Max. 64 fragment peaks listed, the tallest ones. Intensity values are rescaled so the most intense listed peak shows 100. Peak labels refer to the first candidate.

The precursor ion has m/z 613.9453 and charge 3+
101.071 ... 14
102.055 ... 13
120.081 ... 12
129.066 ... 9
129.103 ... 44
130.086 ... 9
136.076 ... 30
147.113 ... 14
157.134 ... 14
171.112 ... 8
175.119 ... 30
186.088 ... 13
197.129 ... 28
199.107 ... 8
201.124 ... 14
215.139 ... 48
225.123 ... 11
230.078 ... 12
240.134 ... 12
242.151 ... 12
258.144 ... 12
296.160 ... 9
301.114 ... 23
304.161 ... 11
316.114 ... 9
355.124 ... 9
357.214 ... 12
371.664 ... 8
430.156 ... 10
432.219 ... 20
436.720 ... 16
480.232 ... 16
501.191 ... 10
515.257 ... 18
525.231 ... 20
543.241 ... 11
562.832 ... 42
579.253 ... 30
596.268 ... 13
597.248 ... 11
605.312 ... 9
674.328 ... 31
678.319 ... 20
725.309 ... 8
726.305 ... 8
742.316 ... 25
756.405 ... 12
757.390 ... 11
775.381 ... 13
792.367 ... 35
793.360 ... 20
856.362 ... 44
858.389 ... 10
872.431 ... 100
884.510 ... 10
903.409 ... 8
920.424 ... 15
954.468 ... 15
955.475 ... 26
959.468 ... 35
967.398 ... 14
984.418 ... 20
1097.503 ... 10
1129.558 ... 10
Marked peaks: 175.12 y1+; 304.16 y2+; 432.22 y3+; 579.25 y4+; 742.32 y5+; 371.66 y5++; 856.36 y6+; 984.42 y7+; 1097.50 y8+; 543.24 b5+; 515.26 y4-CH4SO+; 678.32 y5-CH4SO+; 792.37 y6-CH4SO+; 920.42 y7-CH4SO+; 967.40 y7-NH3+; 225.12 b2-H2O+; 296.16 b3-H2O+; 525.23 b5-H2O+; 596.27 b6-H2O+; 597.25 b6-NH3+; 725.31 b7-H2O+; 102.06 a1+; 215.14 a2+; 301.11 internal-AND; 316.11 internal-DAE; 430.16 internal-NDAE; 101.07 Imm-Q; 136.08 Imm-Y
Proposed peptide: EIANDAELQNYM(+15.99)QER
Match confidence: 99%
Close rivals: nothing close
Monoisotopic mass: 1838.8105 Da
Error: +1.9 ppm
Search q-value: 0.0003
From protein: Lipoprotein, putative (VC_2298, Q9KPR8)
Protein positions: 189-203
Measured neutral mass: 1838.814 Da
Residues whose order the peaks leave open: E1-D5, A6-E7
Looks chimeric with: VGLSPTPC(+57.02)LER, 2+, precursor 614.82. Ions: 357.21 b4+; 674.33 y5+; 775.38 y6+; 872.43 y7+; 1129.56 y10+

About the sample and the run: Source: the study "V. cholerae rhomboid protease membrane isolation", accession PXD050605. Biological source: Vibrio cholerae O1 biovar El Tor str. N16961. Sample details: strain: N16961; material: membrane fraction; fraction: gel band 10. The peptides come from proteins digested with trypsin. Acquisition instrument: Orbitrap Fusion Lumos.